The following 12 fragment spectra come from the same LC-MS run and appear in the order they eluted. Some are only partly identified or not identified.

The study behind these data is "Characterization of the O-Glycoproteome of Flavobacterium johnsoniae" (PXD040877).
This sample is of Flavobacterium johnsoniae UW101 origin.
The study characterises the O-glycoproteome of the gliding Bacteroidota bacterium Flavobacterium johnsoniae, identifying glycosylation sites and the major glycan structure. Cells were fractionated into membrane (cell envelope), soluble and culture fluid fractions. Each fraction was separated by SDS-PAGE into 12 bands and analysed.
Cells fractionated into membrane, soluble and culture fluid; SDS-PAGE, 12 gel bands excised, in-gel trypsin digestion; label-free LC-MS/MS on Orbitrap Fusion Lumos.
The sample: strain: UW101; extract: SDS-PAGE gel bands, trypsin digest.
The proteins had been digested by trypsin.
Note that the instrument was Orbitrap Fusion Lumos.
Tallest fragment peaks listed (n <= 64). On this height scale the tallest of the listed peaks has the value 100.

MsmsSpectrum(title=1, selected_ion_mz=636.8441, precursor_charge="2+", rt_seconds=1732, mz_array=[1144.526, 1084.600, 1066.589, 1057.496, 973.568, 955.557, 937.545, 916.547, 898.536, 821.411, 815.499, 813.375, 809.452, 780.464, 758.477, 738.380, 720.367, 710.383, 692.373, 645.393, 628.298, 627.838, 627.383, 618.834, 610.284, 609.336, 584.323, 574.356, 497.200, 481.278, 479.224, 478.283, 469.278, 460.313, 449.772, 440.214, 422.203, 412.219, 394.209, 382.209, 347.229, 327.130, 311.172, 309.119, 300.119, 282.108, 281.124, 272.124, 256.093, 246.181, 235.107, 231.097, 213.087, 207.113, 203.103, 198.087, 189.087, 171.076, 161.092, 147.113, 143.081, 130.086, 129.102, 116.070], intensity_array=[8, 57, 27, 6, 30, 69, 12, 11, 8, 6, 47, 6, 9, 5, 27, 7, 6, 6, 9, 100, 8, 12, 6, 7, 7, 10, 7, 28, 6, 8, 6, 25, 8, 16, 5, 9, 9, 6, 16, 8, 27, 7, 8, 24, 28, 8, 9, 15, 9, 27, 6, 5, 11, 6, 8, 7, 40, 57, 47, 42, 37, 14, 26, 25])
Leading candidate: STE[-18.0106]GTGIANLTVK - 45% or STEGT[-18.0106]GIANLTVK - 40%
From protein: Lipid/polyisoprenoid-binding YceI-like domain-containing protein (Fjoh_1781, A5FJ05)
Observed mass: 1271.674 Da
Peak identities (best match): 129.102 is y1-H2O; 130.086 is y1-NH3; 147.113 is y1; 161.092 is a2; 171.076 is b2-H2O; 189.087 is b2; 213.087 is int. TE[-18.0106]; 246.181 is y2; 272.124 is a3; 282.108 is b3-H2O; 300.119 is b3; 327.130 is int. E[-18.0106]GTG; 347.229 is y3; 449.772 is y9-H2O^2; 460.313 is y4; 478.283 is y10-H2O^2; 497.200 is b6-H2O; 574.356 is y5; 584.323 is y12-H2O^2; 610.284 is b7-H2O; 627.383 is y6-H2O; 627.838 is precursor-H2O^2; 628.298 is b7; 645.393 is y6; 758.477 is y7; 813.375 is b9; 815.499 is y8; 898.536 is y9-H2O; 916.547 is y9; 955.557 is y10-H2O; 973.568 is y10; 1066.589 is y11-H2O; 1084.600 is y11

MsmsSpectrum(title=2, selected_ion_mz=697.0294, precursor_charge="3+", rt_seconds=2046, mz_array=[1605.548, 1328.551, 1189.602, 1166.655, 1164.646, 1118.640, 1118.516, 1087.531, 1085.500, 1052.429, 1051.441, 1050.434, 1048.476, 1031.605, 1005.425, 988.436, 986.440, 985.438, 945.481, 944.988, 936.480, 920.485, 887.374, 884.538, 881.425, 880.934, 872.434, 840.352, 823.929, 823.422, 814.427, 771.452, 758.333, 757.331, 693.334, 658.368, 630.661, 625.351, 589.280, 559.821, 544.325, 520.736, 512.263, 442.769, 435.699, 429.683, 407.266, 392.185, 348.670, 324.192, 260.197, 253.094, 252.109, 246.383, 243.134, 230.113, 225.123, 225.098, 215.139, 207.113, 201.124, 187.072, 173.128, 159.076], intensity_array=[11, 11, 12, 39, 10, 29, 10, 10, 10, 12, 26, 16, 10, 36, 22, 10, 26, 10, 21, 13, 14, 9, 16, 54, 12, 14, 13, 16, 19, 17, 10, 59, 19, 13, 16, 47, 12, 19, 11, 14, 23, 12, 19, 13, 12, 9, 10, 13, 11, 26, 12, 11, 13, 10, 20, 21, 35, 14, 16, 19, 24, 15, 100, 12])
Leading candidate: TVKN[+0.9840]HDSSTSFLLNHFLK - 98%
Molecular formula: C94H145N25O29
From protein: Glucose-6-phosphate isomerase (pgi, A5FLZ7)
Observed mass: 2088.066 Da
Peak identities: 173.128 is a2; 201.124 is b2; 225.098 is int. N[+0.9840]H-CO; 252.109 is int. NH; 253.094 is int. N[+0.9840]H; 260.197 is y2; 348.670 is b6^2; 392.185 is b7^2; 407.266 is y3; 435.699 is b8^2; 442.769 is y7^2; 512.263 is int. LNHF; 520.736 is b10-H2O^2; 544.325 is y4; 559.821 is y9^2; 658.368 is y5; 771.452 is y6; 823.422 is y14^2; 823.929 is y14^2 13C; 880.934 is y15^2; 884.538 is y7; 944.988 is y16^2; 1031.605 is y8; 1118.640 is y9

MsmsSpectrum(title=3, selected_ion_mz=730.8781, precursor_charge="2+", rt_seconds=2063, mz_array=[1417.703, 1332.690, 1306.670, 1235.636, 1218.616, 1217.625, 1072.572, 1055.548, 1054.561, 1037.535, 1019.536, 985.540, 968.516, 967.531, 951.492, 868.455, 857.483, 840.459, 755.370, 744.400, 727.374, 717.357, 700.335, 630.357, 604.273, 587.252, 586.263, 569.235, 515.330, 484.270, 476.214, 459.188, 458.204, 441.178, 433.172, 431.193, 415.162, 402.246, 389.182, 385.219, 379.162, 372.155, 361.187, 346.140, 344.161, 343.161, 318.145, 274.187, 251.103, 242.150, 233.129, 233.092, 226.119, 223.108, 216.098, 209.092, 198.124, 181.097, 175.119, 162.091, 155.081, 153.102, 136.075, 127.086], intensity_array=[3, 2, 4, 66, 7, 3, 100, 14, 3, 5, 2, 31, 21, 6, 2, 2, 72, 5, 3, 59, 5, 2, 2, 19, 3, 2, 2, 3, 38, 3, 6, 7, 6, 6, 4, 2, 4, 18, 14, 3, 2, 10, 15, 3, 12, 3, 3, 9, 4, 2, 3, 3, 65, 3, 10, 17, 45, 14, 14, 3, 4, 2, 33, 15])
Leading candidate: [+26.0157]-QAYSQLNDIQVR - 80% or other - 20%
Observed mass: 1459.742 Da
Peak identities: 127.086 is a1; 136.075 is immonium Y; 155.081 is b1; 175.119 is y1; 198.124 is a2; 209.092 is b2-NH3; 216.098 is int. SQ; 223.108 is int. YS-CO; 226.119 is b2; 233.092 is int. YS-H2O; 242.150 is int. QL; 251.103 is int. YS; 274.187 is y2; 343.161 is int. LND; 361.187 is a3; 372.155 is b3-NH3; 379.162 is int. YSQ; 385.219 is y3-NH3; 389.182 is b3; 402.246 is y3; 458.204 is b4-H2O; 459.188 is b4-NH3; 476.214 is b4; 484.270 is y8-H2O^2; 515.330 is y4; 586.263 is b5-H2O; 587.252 is b5-NH3; 604.273 is b5; 630.357 is y5; 700.335 is b6-NH3; 717.357 is b6; 727.374 is y6-NH3; 744.400 is y6; 840.459 is y7-NH3; 857.483 is y7; 967.531 is y8-H2O; 968.516 is y8-NH3; 985.540 is y8; 1054.561 is y9-H2O; 1055.548 is y9-NH3; 1072.572 is y9; 1217.625 is y10-H2O; 1218.616 is y10-NH3; 1235.636 is y10; 1306.670 is y11

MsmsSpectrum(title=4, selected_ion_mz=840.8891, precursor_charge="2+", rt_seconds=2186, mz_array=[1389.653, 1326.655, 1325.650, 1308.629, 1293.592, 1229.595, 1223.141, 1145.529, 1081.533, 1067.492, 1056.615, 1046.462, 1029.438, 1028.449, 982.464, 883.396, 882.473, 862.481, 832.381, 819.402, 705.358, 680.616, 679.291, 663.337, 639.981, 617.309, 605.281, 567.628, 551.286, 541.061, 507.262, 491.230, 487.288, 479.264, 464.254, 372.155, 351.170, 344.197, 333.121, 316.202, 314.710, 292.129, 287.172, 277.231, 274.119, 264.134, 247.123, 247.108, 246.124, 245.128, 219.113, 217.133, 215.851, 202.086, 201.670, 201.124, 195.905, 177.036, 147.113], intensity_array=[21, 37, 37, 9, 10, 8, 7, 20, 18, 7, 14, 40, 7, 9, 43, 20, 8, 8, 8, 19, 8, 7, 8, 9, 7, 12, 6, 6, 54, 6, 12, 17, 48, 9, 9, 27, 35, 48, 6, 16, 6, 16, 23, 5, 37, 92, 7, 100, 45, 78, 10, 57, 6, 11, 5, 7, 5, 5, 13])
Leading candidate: QYPFVYNW[+31.9898]SIGM[+15.9949]K - 90%
Molecular formula: C79H109N17O22S
From protein: YD repeat protein (Fjoh_0606, A5FMC0)
Observed mass: 1679.764 Da
Peak identities: 147.113 is y1; 264.134 is a2; 274.119 is b2-H2O; 287.172 is y3-CH4SO; 292.129 is b2; 344.197 is int. PFV; 351.170 is y3; 372.155 is b3-NH3; 464.254 is y4; 487.288 is y5-CH4SO; 507.262 is int. YPFV; 551.286 is y5; 617.309 is b5-H2O; 705.358 is y6-CH4SO; 819.402 is y7-CH4SO; 832.381 is precursor-NH3^2; 883.396 is y7; 982.464 is y8-CH4SO; 1028.449 is y8-H2O; 1029.438 is y8-NH3; 1046.462 is y8; 1081.533 is y9-CH4SO; 1145.529 is y9; 1325.650 is y11-CH4SO; 1326.655 is y11-CH4SO 13C; 1389.653 is y11

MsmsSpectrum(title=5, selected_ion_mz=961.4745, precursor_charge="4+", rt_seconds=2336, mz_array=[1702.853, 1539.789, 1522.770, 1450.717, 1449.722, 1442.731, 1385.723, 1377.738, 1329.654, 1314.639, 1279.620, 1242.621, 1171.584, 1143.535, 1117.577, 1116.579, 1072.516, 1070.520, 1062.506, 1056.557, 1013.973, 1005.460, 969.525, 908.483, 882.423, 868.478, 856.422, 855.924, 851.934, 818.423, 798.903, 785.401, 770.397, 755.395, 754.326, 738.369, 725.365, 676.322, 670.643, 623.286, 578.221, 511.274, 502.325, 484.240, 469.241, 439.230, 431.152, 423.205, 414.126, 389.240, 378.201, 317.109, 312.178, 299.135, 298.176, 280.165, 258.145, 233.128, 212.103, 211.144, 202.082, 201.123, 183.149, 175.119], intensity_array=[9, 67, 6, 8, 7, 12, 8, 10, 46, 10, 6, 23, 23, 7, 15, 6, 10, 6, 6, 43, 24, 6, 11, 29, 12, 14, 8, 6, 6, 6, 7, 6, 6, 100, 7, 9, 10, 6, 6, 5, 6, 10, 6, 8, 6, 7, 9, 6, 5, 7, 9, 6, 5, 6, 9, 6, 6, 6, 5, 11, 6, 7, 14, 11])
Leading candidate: KFM[+15.9949]AEMKPNSVAVFNSNDIYPISADSTLPFAQHR isolated at M+1 - 98%
Molecular formula: C171H261N45O52S2
From protein: Xaa-Pro aminopeptidase (Fjoh_0688, A5FM47)
Observed mass: 3841.869 Da (M+1 peak)
Peak identities: 175.119 is y1; 183.149 is int. PI-CO; 201.123 is int. IS; 202.082 is int. NS; 211.144 is int. PI; 212.103 is int. PN; 258.145 is int. SVA; 280.165 is int. PIS-H2O; 298.176 is int. PIS; 299.135 is int. PNS; 312.178 is y2; 317.109 is int. SND; 378.201 is y6^2; 423.205 is b3; 431.152 is int. NSND; 469.241 is int. PNSVA; 484.240 is int. PISAD; 511.274 is y4; 623.286 is b5; 676.322 is b18^3; 725.365 is b13^2; 738.369 is y6-NH3; 754.326 is b6; 755.395 is y6; 770.397 is y14^2; 798.903 is b14^2; 818.423 is b7-CH4SO; 851.934 is y15^2; 855.924 is b15^2; 856.422 is b15^2 13C; 868.478 is y7; 882.423 is b7; 908.483 is y16^2; 969.525 is y8; 1005.460 is b18-NH3^2; 1013.973 is b18^2; 1056.557 is y9; 1070.520 is b19^2; 1143.535 is b20-NH3^2; 1171.584 is y10; 1242.621 is y11; 1279.620 is b11; 1329.654 is y12; 1385.723 is b13-CH4SO; 1442.731 is y13; 1449.722 is b13; 1450.717 is b13 13C; 1522.770 is y14-NH3; 1539.789 is y14; 1702.853 is y15

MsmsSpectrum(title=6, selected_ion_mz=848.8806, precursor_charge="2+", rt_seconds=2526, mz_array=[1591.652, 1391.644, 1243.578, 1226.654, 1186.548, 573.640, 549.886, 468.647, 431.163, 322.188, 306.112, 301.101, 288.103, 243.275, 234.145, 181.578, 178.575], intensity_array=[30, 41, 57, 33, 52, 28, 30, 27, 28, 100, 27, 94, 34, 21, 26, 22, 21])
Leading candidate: GTM[+15.9949]FGYQDMIVDFR isolated at M+1 - 90%
Molecular formula: C75H110N18O23S2
From protein: 3-deoxy-8-phosphooctulonate synthase (Fjoh_3513, A5FE37)
Observed mass: 1695.747 Da (M+1 peak)
Peak identities: 288.103 is b3-H2O; 306.112 is b3; 322.188 is y2; 1186.548 is y9; 1243.578 is y10

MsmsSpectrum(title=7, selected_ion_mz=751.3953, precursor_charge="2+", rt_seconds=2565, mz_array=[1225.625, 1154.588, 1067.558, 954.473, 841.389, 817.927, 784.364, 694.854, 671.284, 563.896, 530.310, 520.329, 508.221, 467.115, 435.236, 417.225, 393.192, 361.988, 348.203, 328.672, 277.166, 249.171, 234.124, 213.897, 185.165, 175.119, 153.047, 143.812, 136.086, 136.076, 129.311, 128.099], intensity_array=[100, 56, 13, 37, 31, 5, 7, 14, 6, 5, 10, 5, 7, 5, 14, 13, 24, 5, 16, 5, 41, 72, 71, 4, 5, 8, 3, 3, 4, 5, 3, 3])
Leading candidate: [+26.0157]-IHASILGLYDSMR - 75% or other - 25%
Observed mass: 1500.776 Da
Peak identities: 136.076 is immonium Y; 175.119 is y1; 249.171 is a2; 277.166 is b2; 348.203 is b3; 393.192 is y3; 417.225 is b4-H2O; 435.236 is b4; 508.221 is y4; 530.310 is b5-H2O; 671.284 is y5; 784.364 is y6; 841.389 is y7; 954.473 is y8; 1067.558 is y9; 1154.588 is y10; 1225.625 is y11

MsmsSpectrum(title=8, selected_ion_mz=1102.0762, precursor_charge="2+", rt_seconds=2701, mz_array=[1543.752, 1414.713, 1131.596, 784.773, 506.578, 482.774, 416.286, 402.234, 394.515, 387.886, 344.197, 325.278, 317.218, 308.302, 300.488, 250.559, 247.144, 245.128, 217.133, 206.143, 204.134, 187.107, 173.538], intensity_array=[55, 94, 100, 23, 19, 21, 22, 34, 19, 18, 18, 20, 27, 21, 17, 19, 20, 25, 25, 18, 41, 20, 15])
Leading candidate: no confident match
Observed mass: 2202.138 Da

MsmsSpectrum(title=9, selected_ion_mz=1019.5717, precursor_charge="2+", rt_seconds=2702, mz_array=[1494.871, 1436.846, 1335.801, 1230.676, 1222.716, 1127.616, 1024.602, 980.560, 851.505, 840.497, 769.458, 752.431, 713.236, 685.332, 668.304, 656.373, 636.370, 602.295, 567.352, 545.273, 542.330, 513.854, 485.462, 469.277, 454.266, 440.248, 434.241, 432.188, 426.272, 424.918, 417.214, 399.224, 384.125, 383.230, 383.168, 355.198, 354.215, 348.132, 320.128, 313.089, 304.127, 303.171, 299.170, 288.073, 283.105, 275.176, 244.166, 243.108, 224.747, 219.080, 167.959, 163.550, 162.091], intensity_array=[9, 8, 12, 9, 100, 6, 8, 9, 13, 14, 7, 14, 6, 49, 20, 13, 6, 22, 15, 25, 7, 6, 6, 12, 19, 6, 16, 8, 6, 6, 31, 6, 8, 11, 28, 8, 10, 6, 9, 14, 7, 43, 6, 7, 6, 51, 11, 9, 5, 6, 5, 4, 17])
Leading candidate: [+26.0157]-IYNQGTIPTAIAINAVQPK - 90%
From protein: Hypothetical lipoprotein (Fjoh_1066, A5FL25)
Observed mass: 2037.129 Da
Peak identities: 243.108 is int. NQ; 244.166 is y2; 275.176 is a2; 299.170 is int. AIN; 303.171 is b2; 354.215 is y3-H2O; 355.198 is y3-NH3; 383.230 is int. IPTA; 417.214 is b3; 454.266 is y4-NH3; 542.330 is y5; 545.273 is b4; 567.352 is int. PTAIAI; 602.295 is b5; 656.373 is y6; 685.332 is b6-H2O; 752.431 is y7-NH3; 769.458 is y7; 840.497 is y8; 1222.716 is y12; 1335.801 is y13; 1436.846 is y14

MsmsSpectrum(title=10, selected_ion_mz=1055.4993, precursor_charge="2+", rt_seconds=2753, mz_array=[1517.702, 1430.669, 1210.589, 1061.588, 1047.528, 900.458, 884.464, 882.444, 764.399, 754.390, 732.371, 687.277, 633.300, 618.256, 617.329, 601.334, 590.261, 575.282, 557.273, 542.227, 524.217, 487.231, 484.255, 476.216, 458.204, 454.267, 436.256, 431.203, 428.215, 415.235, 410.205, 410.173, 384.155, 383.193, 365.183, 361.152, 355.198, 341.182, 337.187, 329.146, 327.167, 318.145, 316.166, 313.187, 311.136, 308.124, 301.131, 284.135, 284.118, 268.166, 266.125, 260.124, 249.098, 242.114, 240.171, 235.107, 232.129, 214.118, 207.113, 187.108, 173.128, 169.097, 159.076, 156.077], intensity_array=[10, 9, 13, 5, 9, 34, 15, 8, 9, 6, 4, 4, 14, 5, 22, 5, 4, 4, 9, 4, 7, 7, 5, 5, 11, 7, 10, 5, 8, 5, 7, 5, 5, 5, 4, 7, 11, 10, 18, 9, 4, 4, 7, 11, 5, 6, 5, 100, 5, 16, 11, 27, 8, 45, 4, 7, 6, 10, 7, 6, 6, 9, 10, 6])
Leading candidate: unknown
Observed mass: 2108.984 Da

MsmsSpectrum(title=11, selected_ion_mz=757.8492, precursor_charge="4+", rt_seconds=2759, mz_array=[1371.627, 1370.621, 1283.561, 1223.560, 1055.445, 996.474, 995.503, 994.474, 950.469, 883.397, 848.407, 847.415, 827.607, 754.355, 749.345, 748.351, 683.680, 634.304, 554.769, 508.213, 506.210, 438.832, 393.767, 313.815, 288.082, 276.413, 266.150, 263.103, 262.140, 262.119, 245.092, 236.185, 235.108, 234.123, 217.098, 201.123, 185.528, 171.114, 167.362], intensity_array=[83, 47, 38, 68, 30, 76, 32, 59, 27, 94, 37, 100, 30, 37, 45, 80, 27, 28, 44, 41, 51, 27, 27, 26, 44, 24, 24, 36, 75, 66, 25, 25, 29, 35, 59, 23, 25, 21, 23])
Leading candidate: FNN[+0.9840]GDIPSHADFVEIFDNFVNKEDDK isolated at M+1 - 75% or FNNGDIPSHADFVEIFDNFVNKEDDK isolated at M+2 - 10% or other - 15%
From protein: Putative tail fiber protein gp53-like C-terminal domain-containing protein (Fjoh_2057, A5FI81)
Observed mass: 3027.368 Da (M+1 peak)
Peak identities (best match): 234.123 is a2; 235.108 is int. DF-CO; 245.092 is b2-NH3; 262.119 is b2; 262.140 is y2; 263.103 is int. DF; 288.082 is int. N[+0.9840]GD; 506.210 is y4; 508.213 is int. PSHAD; 554.769 is y9^2; 634.304 is y5; 748.351 is y6; 847.415 is y7; 1223.560 is y10; 1370.621 is y11; 1371.627 is y11 13C

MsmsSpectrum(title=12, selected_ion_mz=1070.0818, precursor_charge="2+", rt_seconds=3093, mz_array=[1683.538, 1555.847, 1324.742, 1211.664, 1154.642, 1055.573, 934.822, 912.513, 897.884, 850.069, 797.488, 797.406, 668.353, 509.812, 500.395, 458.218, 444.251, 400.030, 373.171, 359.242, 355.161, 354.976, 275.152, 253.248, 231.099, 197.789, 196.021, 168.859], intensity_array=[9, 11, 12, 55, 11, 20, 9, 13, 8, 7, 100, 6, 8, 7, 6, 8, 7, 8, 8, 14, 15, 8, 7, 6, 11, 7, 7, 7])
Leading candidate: AATEVLETLGVE[+14.0157]DPILDIAR - 40% or other - 60%
Observed mass: 2138.149 Da
Peak identities: 231.099 is int. TE; 355.161 is b4-H2O; 359.242 is y3; 373.171 is b4; 797.406 is b8-H2O; 797.488 is y7; 912.513 is y8; 1055.573 is y9; 1154.642 is y10; 1211.664 is y11; 1324.742 is y12